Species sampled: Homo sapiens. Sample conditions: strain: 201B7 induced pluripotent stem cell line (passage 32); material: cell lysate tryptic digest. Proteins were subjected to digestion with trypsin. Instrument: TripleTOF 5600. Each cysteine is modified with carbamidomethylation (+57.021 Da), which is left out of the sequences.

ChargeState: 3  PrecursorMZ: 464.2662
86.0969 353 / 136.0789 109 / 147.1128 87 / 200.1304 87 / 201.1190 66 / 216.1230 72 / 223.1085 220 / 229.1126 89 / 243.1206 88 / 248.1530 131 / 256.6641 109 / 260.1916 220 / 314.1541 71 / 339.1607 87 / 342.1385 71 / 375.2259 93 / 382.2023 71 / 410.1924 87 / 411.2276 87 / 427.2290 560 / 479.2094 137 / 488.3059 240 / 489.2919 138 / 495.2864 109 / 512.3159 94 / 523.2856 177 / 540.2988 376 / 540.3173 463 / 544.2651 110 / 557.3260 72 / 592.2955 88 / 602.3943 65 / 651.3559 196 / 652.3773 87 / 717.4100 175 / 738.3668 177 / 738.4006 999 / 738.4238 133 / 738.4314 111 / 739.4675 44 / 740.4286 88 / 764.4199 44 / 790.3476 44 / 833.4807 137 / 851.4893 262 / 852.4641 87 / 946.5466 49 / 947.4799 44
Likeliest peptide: LAQNILSYLDLK (secure)
Theoretical neutral mass: 1389.7868 Da
Share of listed intensity explained: 50%
Bond coverage: 7 of 11
Residues the ladder does not order: L1-N4, D10-L11
Marked peaks: y6 = 738.40; b4 = 427.23; b5 = 540.32; immonium L/I = 86.10; y7 = 851.49; y4 = 488.31; b5-NH3 = 523.29; int. SYLD = 479.21; y7-H2O = 833.48; a5 = 512.32; y3 = 375.23; b7 = 740.43; y1 = 147.11; y8-H2O = 946.55